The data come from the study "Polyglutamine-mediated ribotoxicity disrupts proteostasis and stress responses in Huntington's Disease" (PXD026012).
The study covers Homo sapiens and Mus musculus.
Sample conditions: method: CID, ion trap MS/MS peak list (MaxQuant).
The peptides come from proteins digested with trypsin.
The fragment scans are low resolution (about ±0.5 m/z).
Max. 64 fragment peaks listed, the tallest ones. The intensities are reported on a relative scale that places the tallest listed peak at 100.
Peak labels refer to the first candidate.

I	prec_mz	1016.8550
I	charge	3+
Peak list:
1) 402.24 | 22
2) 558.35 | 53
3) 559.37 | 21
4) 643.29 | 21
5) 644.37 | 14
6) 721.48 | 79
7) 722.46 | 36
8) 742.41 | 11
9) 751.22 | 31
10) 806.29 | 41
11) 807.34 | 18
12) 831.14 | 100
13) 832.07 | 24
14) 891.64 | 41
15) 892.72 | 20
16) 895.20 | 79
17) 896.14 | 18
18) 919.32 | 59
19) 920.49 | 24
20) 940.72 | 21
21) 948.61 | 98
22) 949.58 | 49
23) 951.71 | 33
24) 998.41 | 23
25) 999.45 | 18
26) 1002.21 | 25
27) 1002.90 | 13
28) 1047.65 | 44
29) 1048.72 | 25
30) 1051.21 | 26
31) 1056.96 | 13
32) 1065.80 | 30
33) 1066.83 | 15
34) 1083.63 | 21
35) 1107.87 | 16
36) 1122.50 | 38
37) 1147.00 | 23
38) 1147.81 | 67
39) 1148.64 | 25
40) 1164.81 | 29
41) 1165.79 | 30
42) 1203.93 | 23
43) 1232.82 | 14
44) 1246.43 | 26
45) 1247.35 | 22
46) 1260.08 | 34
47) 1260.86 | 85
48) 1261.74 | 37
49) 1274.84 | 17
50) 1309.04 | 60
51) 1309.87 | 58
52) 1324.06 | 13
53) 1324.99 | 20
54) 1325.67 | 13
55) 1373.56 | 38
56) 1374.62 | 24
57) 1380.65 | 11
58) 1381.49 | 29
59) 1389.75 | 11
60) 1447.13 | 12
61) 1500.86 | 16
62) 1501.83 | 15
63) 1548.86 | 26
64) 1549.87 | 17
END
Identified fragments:
402.24 → y3 +LNR
558.35 → y5 +GV
721.48 → y6 +Y
891.64 → y8 +GI
948.61 → y9 +G
1047.65 → y10 +V
1274.84 → y12 +QV
1500.86 → y14 +PE
751.22 → y14²⁺
831.14 → y15²⁺ +C(cam)
895.20 → y16²⁺ +Q
951.71 → y17²⁺ +I
1065.80 → y19²⁺ +VE
1122.50 → y20²⁺ +L
1203.93 → y21²⁺ +Y
1260.08 → y22²⁺ +I
1309.04 → y23²⁺ +P
1373.56 → y24²⁺ +E
1447.13 → y25²⁺ +M(ox)
643.29 → b5
806.29 → b6 +Y
919.32 → b7 +L
1147.81 → b9 +VE
1548.86 → b12 +IQC(cam)
1051.21 → b17²⁺
1164.81 → b20²⁺ +GGI
1246.43 → b21²⁺ +Y
1380.65 → b24²⁺ +GVL
1232.82 → a10
559.37 → y5 13C
722.46 → y6 13C
807.34 → b6 13C
892.72 → y8 13C
920.49 → b7 13C
949.58 → y9 13C
1048.72 → y10 13C
1148.64 → b9 13C
1501.83 → y14 13C
1549.87 → b12 13C
Peptide call: (carb)-LM(ox)EPIYLVEIQC(cam)PEQVVGGIYGVLNR
Conf.: 85%
Alternative assignments: none of these [15%]
Intensity explained: 70% | Bonds covered: 19 of 25